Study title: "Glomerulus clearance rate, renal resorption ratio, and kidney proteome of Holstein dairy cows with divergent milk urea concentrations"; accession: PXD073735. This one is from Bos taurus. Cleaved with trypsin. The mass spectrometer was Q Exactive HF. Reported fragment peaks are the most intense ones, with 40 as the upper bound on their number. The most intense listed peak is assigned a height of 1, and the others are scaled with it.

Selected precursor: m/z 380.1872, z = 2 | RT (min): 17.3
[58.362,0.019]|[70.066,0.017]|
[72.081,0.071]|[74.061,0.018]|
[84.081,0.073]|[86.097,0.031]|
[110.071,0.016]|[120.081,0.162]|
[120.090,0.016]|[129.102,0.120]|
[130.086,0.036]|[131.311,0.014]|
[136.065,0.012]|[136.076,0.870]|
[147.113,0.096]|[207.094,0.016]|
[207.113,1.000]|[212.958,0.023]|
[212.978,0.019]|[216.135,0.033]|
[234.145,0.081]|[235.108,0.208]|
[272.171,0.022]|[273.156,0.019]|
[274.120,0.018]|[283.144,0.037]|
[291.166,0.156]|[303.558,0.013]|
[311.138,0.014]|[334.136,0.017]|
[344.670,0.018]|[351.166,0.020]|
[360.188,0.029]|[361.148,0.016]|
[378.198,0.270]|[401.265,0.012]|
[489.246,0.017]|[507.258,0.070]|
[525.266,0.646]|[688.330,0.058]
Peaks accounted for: 147.113 (y1 +K), 234.145 (y2 +S), 291.166 (y3 +G), 378.198 (y4 +S), 525.266 (y5 +F), 688.330 (y6 +Y), 344.670 (y6^2), 235.108 (b2 +AY), 129.102 (y1-H2O), 130.086 (y1-NH3), 216.135 (y2-H2O), 273.156 (y3-H2O), 360.188 (y4-H2O), 507.258 (y5-H2O), 207.113 (a2), 283.144 (internal-YF-CO), 311.138 (internal-YF), 84.081 (K-NH3 immonium), 120.081 (F immonium), 136.076 (Y immonium)
Proposed sequence: AYFSGSK (0.99)
Chemical formula: C35H50N8O11
Theoretical neutral mass: 758.3599 Da
Cleavages seen: 6 of 6
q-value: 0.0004
Termini: one end was not made by the enzyme